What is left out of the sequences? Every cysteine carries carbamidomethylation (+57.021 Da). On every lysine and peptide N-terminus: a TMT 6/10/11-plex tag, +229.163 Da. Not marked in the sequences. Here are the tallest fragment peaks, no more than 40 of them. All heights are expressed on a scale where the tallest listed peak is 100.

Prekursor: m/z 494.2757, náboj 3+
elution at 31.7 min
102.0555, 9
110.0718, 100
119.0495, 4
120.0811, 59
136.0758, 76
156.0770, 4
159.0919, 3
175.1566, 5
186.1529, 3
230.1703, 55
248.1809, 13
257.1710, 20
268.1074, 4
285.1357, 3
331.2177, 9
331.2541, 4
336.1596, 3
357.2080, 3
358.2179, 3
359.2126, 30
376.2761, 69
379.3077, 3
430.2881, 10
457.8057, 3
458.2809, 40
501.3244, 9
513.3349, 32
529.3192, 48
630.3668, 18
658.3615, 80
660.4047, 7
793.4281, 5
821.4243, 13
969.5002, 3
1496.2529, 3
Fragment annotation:
  110.0718 imm H
  658.3615 b4+
  136.0758 imm Y
  376.2761 y1+
  120.0811 imm F
  230.1703 tag ion
  529.3192 b3+
  458.2809 b2+
  513.3349 y2+
  359.2126 b1+
  257.1710 y2++
  630.3668 a4+
  821.4243 b5+
  430.2881 a2+
  331.2177 a1+
  501.3244 a3+
  102.0555 imm E
  660.4047 y3+
  793.4281 a5+
  285.1357 internal FH
Candidates, best first:
1. EVAEYFHK (99%)
Mods: only the fixed ones; Molecular formula: C64[13C]8H107N13[15N]2O18; Theoretical neutral mass: 1479.8128 Da; Bonds covered: 7 of 7; Protein: Alanine--glyoxylate aminotransferase (agxta, Q6DG86); Protein positions: 292-299; Species: Danio rerio; Measured neutral mass: 1479.805 Da; Residues the ladder does not order: none

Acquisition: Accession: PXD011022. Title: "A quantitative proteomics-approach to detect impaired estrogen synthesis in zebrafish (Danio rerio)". Organism(s): Danio rerio. Conditions of this sample: material: liver; time: 21 days exposure. The digestion used trypsin. Measured on Q Exactive.